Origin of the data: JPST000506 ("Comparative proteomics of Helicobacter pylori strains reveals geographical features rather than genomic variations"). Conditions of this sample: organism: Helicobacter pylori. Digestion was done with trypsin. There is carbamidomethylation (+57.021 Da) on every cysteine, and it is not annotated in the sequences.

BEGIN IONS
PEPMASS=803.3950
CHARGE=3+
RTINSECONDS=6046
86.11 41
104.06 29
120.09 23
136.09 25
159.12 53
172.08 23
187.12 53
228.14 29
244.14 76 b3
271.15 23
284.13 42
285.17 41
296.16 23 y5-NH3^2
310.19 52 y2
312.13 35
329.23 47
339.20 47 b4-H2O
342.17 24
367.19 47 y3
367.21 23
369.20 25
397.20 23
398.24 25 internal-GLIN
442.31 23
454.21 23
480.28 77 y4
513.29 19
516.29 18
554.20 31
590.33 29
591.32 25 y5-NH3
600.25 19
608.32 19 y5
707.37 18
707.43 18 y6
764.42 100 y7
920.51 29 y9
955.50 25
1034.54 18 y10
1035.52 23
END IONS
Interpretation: SVGLINSQSDNGAMNGVGVQLGYK (fairly high)
Modifications: none; Chemical formula: C101H166N30O36S; Matched intensity: 41%; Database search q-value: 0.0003; From protein: SabA N-terminal extracellular adhesion domain-containing protein (BIZ48_00555, A0A1Q9JB22); Position in protein: 311-334; Protein's organism: Helicobacter pylori; Neutral mass: 2407.163 Da; Residues the ladder does not order: S1-G3, L4-M14, G16-V17, Y23-K24